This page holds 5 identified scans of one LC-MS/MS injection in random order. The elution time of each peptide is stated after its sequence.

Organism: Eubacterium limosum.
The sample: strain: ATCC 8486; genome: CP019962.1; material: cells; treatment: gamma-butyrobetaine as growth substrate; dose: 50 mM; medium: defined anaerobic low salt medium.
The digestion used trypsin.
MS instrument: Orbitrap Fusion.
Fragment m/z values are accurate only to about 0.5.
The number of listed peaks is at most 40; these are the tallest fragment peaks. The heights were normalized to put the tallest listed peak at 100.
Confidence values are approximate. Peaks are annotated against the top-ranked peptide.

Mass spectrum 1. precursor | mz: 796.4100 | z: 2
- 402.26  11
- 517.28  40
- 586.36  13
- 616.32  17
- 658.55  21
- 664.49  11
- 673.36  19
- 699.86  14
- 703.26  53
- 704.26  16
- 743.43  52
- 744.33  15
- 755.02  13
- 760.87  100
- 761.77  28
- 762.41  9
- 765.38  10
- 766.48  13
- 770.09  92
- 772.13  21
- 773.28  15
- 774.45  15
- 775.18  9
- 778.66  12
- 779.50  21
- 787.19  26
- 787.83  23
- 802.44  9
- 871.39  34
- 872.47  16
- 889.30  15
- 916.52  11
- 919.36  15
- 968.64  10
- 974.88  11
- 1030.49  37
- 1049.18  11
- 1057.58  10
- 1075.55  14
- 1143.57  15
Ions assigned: 402.26 = y3; 517.28 = y4; 616.32 = y5; 658.55 = y12 2+; 703.26 = y6; 704.26 = y6 iso1; 802.44 = y7; 871.39 = b8-H2O; 872.47 = b8-H2O iso1; 889.30 = b8; 916.52 = y8; 1030.49 = y9; 1057.58 = b10-H2O; 1075.55 = b10; 1143.57 = y10
Top hit: EFTALNNVSVDINR (0.99)
Eluted at 30.9 min

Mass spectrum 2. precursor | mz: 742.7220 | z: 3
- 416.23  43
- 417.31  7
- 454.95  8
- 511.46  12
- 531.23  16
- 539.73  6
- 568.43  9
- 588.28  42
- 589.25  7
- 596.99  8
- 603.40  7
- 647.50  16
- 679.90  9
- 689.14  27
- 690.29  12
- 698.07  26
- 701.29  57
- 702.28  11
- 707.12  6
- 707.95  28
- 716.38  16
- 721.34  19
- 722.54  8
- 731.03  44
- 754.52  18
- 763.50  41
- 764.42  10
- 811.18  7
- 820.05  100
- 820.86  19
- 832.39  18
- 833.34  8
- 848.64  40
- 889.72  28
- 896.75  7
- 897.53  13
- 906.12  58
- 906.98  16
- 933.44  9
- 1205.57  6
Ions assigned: 416.23 = y4; 417.31 = y4 iso1; 454.95 = b8 2+; 511.46 = b9 2+; 531.23 = y5; 539.73 = b10 2+; 568.43 = b11 2+; 588.28 = y6; 589.25 = y6 iso1; 596.99 = b12 2+; 603.40 = y13 2+; 647.50 = b13 2+; 698.07 = b14 2+; 701.29 = y7; 702.28 = y7 iso1; 716.38 = y15 2+; 754.52 = b15-H2O 2+; 763.50 = b15 2+; 811.18 = b16-H2O 2+; 820.05 = b16 2+; 832.39 = y8; 833.34 = y8 iso1; 848.64 = b17 2+; 906.12 = b18 2+; 933.44 = y9; 1205.57 = y13
Top hit: YGHRPIALIGGGTTMIGDPSGR (0.99)
Eluted at 28.5 min

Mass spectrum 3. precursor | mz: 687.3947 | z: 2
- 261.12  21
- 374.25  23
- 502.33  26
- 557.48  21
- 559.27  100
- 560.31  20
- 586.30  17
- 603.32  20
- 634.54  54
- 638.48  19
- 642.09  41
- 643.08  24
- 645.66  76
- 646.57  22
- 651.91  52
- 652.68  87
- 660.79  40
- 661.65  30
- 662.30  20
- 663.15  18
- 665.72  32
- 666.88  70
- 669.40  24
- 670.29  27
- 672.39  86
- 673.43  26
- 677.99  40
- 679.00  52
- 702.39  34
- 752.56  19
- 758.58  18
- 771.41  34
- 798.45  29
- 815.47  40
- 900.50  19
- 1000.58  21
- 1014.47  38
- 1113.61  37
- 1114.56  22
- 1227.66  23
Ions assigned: 261.12 = b2; 374.25 = y3; 502.33 = y4; 557.48 = y10 2+; 559.27 = y5; 560.31 = y5 iso1; 586.30 = b5-NH3; 603.32 = b5; 672.39 = y6; 673.43 = y6 iso1; 702.39 = b6; 771.41 = y7; 798.45 = b7-NH3; 815.47 = b7; 900.50 = y8; 1000.58 = b9; 1014.47 = y9; 1113.61 = y10; 1227.66 = b11
Top hit: IFVNEVIGQNIK (0.99)
Eluted at 30.7 min

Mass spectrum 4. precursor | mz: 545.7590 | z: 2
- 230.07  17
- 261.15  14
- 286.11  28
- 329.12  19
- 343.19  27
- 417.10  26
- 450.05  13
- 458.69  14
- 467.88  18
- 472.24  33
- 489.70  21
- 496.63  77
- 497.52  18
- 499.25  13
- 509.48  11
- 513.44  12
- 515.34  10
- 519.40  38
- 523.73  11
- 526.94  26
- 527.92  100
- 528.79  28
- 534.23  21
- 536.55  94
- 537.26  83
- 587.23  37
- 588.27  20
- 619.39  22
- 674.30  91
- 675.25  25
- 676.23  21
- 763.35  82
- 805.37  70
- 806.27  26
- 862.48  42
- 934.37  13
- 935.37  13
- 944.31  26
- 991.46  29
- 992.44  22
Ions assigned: 286.11 = b3; 343.19 = y3; 417.10 = b4; 467.88 = y8 2+; 472.24 = y4; 496.63 = y9 2+; 536.55 = parent-H2O 2+; 587.23 = y5; 674.30 = y6; 675.25 = y6 iso1; 805.37 = y7; 806.27 = y7 iso1; 934.37 = y8; 944.31 = b9; 991.46 = y9; 992.44 = y9 iso1
Top hit: VGEMSDEPVK (0.99)
Eluted at 22.0 min

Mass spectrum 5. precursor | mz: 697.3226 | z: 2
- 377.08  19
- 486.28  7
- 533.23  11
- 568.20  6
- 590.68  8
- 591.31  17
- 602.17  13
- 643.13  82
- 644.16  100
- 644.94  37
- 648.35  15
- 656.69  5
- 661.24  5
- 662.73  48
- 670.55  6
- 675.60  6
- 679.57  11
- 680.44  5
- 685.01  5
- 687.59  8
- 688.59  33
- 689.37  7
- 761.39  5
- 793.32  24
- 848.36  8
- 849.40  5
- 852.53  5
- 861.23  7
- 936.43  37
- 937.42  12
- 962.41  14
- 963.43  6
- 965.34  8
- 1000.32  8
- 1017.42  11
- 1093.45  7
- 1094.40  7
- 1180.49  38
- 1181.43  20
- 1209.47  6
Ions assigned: 377.08 = y3; 533.23 = y5; 590.68 = y11 2+; 648.35 = y6; 688.59 = parent-H2O 2+; 761.39 = y7; 848.36 = y8; 849.40 = y8 iso1; 861.23 = b8; 962.41 = y9; 963.43 = y9 iso1; 1000.32 = b10-NH3; 1017.42 = b10; 1093.45 = y10; 1180.49 = y11; 1181.43 = y11 iso1
Top hit: NVSMNSLDGVSDR (0.99)
Eluted at 26.5 min